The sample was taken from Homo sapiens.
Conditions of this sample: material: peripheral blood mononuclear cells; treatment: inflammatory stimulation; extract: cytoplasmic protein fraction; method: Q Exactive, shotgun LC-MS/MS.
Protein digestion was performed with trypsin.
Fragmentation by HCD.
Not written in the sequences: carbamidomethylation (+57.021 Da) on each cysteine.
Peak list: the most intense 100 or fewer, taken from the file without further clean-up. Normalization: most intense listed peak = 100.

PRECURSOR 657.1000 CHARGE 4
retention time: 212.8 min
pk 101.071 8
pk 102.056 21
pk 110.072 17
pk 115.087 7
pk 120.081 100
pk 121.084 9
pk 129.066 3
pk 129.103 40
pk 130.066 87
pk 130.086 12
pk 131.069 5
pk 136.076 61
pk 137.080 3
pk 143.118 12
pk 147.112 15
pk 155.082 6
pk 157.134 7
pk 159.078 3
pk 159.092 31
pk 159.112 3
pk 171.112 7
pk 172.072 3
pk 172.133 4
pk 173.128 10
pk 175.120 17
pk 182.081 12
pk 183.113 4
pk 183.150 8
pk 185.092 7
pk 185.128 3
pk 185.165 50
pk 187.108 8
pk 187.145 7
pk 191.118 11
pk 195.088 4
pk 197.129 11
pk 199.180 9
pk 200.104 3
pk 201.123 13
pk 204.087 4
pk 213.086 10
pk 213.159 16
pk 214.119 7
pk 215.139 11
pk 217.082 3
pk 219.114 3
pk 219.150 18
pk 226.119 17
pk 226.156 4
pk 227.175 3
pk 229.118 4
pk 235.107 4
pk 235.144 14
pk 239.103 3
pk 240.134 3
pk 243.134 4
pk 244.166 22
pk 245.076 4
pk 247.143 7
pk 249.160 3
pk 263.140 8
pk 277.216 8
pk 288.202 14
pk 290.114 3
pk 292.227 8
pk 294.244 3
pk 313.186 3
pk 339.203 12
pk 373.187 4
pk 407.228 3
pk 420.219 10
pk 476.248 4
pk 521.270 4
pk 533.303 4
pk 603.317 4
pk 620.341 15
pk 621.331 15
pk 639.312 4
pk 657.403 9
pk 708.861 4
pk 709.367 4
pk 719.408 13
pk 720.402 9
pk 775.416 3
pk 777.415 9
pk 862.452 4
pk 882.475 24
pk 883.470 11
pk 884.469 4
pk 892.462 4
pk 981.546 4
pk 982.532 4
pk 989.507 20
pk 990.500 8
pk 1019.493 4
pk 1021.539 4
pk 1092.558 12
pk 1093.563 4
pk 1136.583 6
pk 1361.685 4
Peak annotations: {"136.08": "Y immonium", "185.17": "a(2)", "129.10": "y(1)-H2O", "159.09": "W immonium", "882.48": "y(7)", "244.17": "y(2)", "102.06": "E immonium", "110.07": "H immonium", "213.16": "b(2)", "147.11": "y(1)", "620.34": "y(5)", "719.41": "y(6)", "130.09": "y(1)-NH3", "476.25": "int(YVVN)", "226.16": "y(2)-H2O", "521.27": "y(4)", "981.55": "y(8)", "603.32": "y(5)-NH3", "708.86": "b(14)^2+", "709.37": "b(14)^2+ 13C", "313.19": "int(VVN)", "137.08": "Y immonium 13C", "407.23": "y(3)"}
Best hit: LVEGILHAPDAGWGN(+0.98)LVYVVNYPK, 70%; or LVEGILHAPDAGWGNLVYVVNYPK at M+1, 20%
Source protein: TAR DNA-binding protein 43 (TARDBP, Q13148)
Residues: 56-79
Observed mass: 2624.371 Da